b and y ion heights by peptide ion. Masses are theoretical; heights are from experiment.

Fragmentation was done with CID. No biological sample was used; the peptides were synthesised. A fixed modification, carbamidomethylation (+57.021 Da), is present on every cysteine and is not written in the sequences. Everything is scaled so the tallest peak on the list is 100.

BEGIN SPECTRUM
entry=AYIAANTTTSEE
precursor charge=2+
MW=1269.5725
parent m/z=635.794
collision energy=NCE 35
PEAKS
235.108|12.8 = b2+,277.103|6.5 = y2+,348.192|28.8 = b3+,
364.135|12.5 = y3+,419.229|29.6 = b4+,465.183|23.8 = y4+,
490.266|69.7 = b5+,566.230|41.2 = y5+,604.309|79.1 = b6+,
667.278|98.0 = y6+,705.357|26.4 = b7+,781.321|100.0 = y7+,
806.404|14.6 = b8+,852.358|44.0 = y8+,907.452|17.9 = b9+,
923.395|54.9 = y9+,994.484|11.1 = b10+,1036.479|2.7 = y10+,
1123.527|31.2 = b11+
END SPECTRUM

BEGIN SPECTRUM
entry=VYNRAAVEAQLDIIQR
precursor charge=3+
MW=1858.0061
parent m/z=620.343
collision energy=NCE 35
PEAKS
175.119|1.0 = y1+,208.634|0.1 = y3++,263.139|1.7 = b2+,
265.176|0.8 = y4++,267.145|1.7 = b4++,303.178|12.8 = y2+,
338.182|0.7 = b6++,377.182|0.5 = b3+,379.232|3.1 = y6++,
387.716|1.3 = b7++,416.262|19.2 = y3+,443.261|11.7 = y7++,
452.238|8.3 = b8++,478.780|8.1 = y8++,487.756|15.7 = b9++,
529.346|16.3 = y4+,533.283|3.8 = b4+,543.301|9.6 = y9++,
551.786|27.6 = b10++,604.320|9.1 = b5+,608.328|100.0 = b11++,
628.354|1.8 = y11++,644.373|45.9 = y5+,663.872|2.5 = y12++,
665.841|15.3 = b12++,675.357|5.4 = b6+,722.383|31.0 = b13++,
757.457|26.8 = y6+,774.426|11.9 = b7+,778.925|23.7 = b14++,
798.944|8.4 = y14++,842.954|28.6 = b15++,880.476|2.7 = y15++,
885.515|11.5 = y7+,903.468|12.8 = b8+,956.552|3.3 = y8+,
974.505|5.3 = b9+,1085.595|1.9 = y9+,1102.564|4.1 = b10+,
1184.663|0.3 = y10+,1215.648|0.4 = b11+,1330.675|0.1 = b12+,
1443.759|0.3 = b13+
END SPECTRUM

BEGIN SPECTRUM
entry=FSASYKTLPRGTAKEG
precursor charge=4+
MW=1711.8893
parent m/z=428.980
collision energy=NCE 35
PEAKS
167.092|0.1 = y3++,205.082|2.0 = y2+,235.108|3.0 = b2+,
240.133|0.3 = y7+++,253.134|0.2 = y5++,272.484|0.4 = y8+++,
281.645|0.1 = y6++,306.145|0.2 = b3+,310.179|0.6 = y9+++,
333.177|0.3 = y3+,342.671|1.6 = b6++,343.861|1.2 = y10+++,
384.545|1.1 = b10+++,386.559|1.1 = y11+++,393.177|2.2 = b4+,
393.195|2.2 = b7++,403.552|3.3 = b11+++,404.214|1.9 = y4+,
408.222|10.9 = y8++,437.235|0.2 = b12+++,440.914|1.1 = y12+++,
460.914|0.5 = b13+++,464.764|2.4 = y9++,469.925|5.0 = y13+++,
493.604|54.5 = y14+++,498.263|1.0 = b9++,503.612|0.6 = b14+++,
505.262|1.2 = y5+,515.288|8.2 = y10++,522.614|100.0 = y15+++,
556.240|1.2 = b5+,562.283|0.8 = y6+,576.314|0.9 = b10++,
579.336|1.7 = y11++,604.825|1.5 = b11++,655.349|0.1 = b12++,
660.867|1.0 = y12++,684.335|0.9 = b6+,690.867|0.4 = b13++,
704.383|1.1 = y13++,718.384|0.1 = y7+,739.902|0.2 = y14++,
783.418|0.1 = y15++,785.383|0.2 = b7+,815.437|0.2 = y8+,
995.520|0.1 = b9+,1029.569|0.1 = y10+
END SPECTRUM

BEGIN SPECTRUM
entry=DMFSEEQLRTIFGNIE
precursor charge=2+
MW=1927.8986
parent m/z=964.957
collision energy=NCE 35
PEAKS
375.187|0.7 = y3+,394.143|0.4 = b3+,432.209|9.6 = y4+,
475.259|0.2 = y8++,481.175|0.3 = b4+,579.277|14.7 = y5+,
610.218|0.9 = b5+,619.280|0.5 = b10++,660.351|0.3 = y11++,
675.822|1.1 = b11++,692.361|2.8 = y6+,739.260|1.6 = b6+,
749.356|4.1 = b12++,768.389|2.6 = y13++,777.867|2.0 = b13++,
793.409|5.7 = y7+,834.888|23.0 = b14++,841.923|3.6 = y14++,
867.319|2.5 = b7+,891.430|100.0 = b15++,907.443|1.5 = y15++,
949.510|10.8 = y8+,980.403|5.1 = b8+,1062.594|3.4 = y9+,
1136.504|12.2 = b9+,1190.653|1.9 = y10+,1237.552|4.1 = b10+,
1319.695|1.8 = y11+,1350.636|29.0 = b11+,1448.738|0.7 = y12+,
1497.704|20.7 = b12+,1535.770|0.9 = y13+,1554.726|2.8 = b13+,
1668.769|3.3 = b14+,1682.838|0.1 = y14+
END SPECTRUM

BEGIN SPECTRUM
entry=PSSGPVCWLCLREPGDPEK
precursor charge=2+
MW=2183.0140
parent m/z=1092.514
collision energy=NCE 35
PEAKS
373.208|22.1 = y3+,488.235|2.2 = y4+,520.772|0.4 = y9++,
525.267|3.3 = b6+,545.257|1.0 = y5+,642.309|9.1 = y6+,
657.330|1.2 = y11++,750.369|1.0 = y12++,771.352|4.8 = y7+,
820.390|4.0 = b14++,830.385|1.3 = y13++,879.919|1.1 = y14++,
906.414|32.2 = b16++,927.453|8.3 = y8+,928.445|5.8 = y15++,
954.940|2.6 = b17++,956.956|11.2 = y16++,984.461|9.5 = b9+,
1000.472|10.6 = y17++,1040.537|8.0 = y9+,1043.988|15.3 = y18++,
1144.491|3.3 = b10+,1200.568|10.3 = y10+,1257.575|1.4 = b11+,
1313.652|7.3 = y11+,1413.677|6.2 = b12+,1499.731|4.6 = y12+,
1542.719|21.4 = b13+,1659.762|4.7 = y13+,1696.793|2.9 = b15+,
1758.830|0.3 = y14+,1811.820|100.0 = b16+,1855.883|1.0 = y15+,
1908.873|0.3 = b17+,1912.904|0.7 = y16+
END SPECTRUM

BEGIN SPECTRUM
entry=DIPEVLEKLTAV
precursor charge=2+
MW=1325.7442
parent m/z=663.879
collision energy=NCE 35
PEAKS
189.123|1.2 = y2+,229.118|0.7 = b2+,290.171|3.0 = y3+,
326.171|2.0 = b3+,330.700|0.1 = y6++,403.255|1.2 = y4+,
455.214|1.3 = b4+,462.755|1.1 = b8++,501.298|0.1 = y9++,
519.297|2.7 = b9++,531.350|5.0 = y5+,549.824|100.0 = y10++,
554.282|5.9 = b5+,569.821|21.3 = b10++,605.340|21.0 = b11++,
667.366|0.3 = b6+,773.477|6.7 = y7+,796.409|5.9 = b7+,
872.545|2.4 = y8+,924.504|3.5 = b8+,1001.588|0.5 = y9+,
1037.588|11.5 = b9+,1098.641|4.1 = y10+,1138.635|16.0 = b10+,
1209.672|2.5 = b11+,1211.725|0.1 = y11+
END SPECTRUM

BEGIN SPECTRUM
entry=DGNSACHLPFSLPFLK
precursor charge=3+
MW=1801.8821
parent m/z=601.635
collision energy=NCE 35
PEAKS
173.056|1.2 = b2+,252.663|2.4 = y4++,260.197|3.6 = y2+,
287.099|5.6 = b3+,309.205|1.2 = y5++,352.721|1.2 = y6++,
371.632|4.2 = b7++,374.131|7.6 = b4+,407.265|1.9 = y3+,
426.255|0.8 = y7++,428.174|13.8 = b8++,445.168|5.6 = b5+,
474.781|100.0 = y8++,476.701|9.1 = b9++,504.318|33.1 = y4+,
531.323|7.9 = y9++,550.235|13.1 = b10++,593.751|7.4 = b11++,
605.198|0.1 = b6+,617.402|10.5 = y5+,650.293|5.2 = b12++,
679.868|42.6 = y11++,704.434|42.6 = y6+,715.387|44.7 = y12++,
742.257|8.4 = b7+,758.903|51.4 = y13++,772.354|3.7 = b14++,
815.924|30.4 = y14++,844.435|15.2 = y15++,851.503|24.7 = y7+,
855.341|33.0 = b8+,948.555|50.0 = y8+,952.394|0.1 = b9+,
1061.639|1.1 = y9+,1099.463|0.5 = b10+,1186.495|0.3 = b11+,
1198.698|0.4 = y10+,1299.579|0.6 = b12+
END SPECTRUM